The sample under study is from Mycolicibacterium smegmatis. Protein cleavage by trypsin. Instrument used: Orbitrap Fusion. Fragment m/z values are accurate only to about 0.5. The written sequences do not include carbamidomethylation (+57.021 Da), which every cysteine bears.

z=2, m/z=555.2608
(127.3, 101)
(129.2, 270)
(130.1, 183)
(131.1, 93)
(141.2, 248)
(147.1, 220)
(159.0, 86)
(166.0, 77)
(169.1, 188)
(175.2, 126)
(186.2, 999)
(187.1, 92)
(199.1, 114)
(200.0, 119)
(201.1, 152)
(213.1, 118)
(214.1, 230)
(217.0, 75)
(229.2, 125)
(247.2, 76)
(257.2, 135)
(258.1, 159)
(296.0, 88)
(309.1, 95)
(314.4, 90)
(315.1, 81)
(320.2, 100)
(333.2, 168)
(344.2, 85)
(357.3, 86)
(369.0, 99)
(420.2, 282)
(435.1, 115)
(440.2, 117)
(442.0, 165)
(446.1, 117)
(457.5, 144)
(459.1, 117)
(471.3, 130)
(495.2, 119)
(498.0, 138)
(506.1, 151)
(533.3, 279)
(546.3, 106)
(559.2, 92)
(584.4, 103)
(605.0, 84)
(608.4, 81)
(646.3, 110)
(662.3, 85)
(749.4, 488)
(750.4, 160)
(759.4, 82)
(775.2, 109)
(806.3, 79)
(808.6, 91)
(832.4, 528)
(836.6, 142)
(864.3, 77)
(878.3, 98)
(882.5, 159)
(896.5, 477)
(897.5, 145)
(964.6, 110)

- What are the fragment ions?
  y1 = 147.1, a2 = 186.2, b2 = 214.1, y3 or a3 = 333.2, b3-NH3 = 344.2, y4 = 420.2, y5 = 533.3, p-H2O²⁺ = 546.3, b5-H2O = 559.2, y6 = 662.3, y7 = 749.4, y7 13C = 750.4, b7-H2O = 759.4, a8 = 806.3, y8 = 896.5, y8 13C = 897.5

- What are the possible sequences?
  NVM(ox)SELSGEK [0.99]

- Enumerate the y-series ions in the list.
  y1, y4, y5, y6, y7 and y8.

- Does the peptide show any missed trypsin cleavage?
  Zero missed sites.